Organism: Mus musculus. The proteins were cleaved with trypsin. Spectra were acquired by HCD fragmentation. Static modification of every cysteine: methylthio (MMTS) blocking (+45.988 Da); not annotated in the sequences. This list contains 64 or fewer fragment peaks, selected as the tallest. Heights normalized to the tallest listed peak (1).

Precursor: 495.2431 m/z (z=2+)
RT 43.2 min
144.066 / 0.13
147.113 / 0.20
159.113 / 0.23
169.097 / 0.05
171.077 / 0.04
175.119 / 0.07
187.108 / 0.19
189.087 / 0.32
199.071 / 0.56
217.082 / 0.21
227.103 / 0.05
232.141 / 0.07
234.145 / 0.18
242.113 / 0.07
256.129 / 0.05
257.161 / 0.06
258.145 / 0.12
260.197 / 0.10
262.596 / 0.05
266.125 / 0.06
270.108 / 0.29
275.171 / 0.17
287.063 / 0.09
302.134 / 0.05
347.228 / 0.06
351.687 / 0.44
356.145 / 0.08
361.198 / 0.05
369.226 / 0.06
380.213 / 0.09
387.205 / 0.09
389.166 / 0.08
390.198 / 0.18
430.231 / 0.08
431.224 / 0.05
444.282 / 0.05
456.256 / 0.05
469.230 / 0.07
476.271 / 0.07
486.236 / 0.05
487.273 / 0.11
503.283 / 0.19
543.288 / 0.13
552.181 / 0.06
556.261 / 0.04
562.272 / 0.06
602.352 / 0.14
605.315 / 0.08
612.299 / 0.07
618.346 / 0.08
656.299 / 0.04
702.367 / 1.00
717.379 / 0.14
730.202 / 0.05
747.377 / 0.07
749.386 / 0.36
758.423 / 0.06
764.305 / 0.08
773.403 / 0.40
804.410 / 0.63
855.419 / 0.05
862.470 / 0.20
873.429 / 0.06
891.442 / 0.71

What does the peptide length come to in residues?
Its length is 9 residues.

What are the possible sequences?
DTAPEELSK
Certainty: confident, 99%

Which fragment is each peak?
  147.113 y1
  169.097 internal AP
  189.087 a2
  199.071 b2-H2O
  217.082 b2
  227.103 internal PE
  234.145 y2
  270.108 b3-H2O
  347.228 y3
  351.687 y6++
  356.145 internal PEE
  387.205 y7++
  469.230 internal PEEL
  476.271 y4
  486.236 precursor-H2O++
  556.261 internal PEELS
  605.315 y5
  702.367 y6
  773.403 y7
Probable second peptide in the scan: VSSDVIDQK/2 at m/z 495.76, with b2 187.108, y2 275.171, b4 389.166, y3 390.198, y4 503.283, y5 602.352, y6 717.379, y7 804.410, y8 891.442